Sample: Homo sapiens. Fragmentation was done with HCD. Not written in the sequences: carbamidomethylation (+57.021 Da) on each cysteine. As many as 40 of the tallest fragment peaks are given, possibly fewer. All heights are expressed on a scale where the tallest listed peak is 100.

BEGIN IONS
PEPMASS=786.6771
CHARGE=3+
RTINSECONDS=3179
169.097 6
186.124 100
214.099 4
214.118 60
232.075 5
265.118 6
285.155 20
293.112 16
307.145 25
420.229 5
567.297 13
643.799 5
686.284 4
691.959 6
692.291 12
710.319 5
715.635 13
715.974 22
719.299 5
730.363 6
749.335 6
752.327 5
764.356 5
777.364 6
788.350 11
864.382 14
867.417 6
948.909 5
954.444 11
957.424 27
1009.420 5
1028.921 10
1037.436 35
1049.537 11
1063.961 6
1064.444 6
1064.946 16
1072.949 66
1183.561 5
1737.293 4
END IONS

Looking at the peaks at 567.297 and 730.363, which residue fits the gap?
Delta = 163.066; match: tyrosine (Y) (residue mass 163.063).

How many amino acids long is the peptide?
Peptide length = 20 residues.

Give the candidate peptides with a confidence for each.
NVACGEGDKDETQSHYFLCK [high, 99%]

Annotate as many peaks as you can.
307.15 = y2; 420.23 = y3; 567.30 = y4; 730.36 = y5; 867.42 = y6; 954.44 = y7; 1183.56 = y9; 864.38 = y14^2+; 957.42 = y16^2+; 1037.44 = y17^2+; 691.96 = y17^3+; 1072.95 = y18^2+; 715.64 = y18^3+; 214.12 = b2; 285.16 = b3; 948.91 = y16-NH3^2+; 1028.92 = y17-NH3^2+; 1063.96 = y18-H2O^2+; 1064.44 = y18-NH3^2+; 186.12 = a2; 232.08 = internal AC; 692.29 = y17^3+ M+1; 715.97 = y18^3+ M+1